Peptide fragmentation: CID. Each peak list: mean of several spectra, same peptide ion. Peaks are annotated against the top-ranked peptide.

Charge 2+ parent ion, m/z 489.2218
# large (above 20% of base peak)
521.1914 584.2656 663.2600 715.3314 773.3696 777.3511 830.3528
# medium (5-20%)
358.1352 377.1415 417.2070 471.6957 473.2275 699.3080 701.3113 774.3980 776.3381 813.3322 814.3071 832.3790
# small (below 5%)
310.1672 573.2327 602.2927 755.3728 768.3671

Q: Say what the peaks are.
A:
310.1672 → y2
473.2275 → y3
715.3314 → y5
830.3528 → y6
377.1415 → b3
584.2656 → y4-NH3
813.3322 → b6-H2O
814.3071 → b6-NH3
358.1352 → int(DNQ)
521.1914 → int(DNQY)

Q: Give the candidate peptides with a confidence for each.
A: FDNQYYK [near certain, 99%]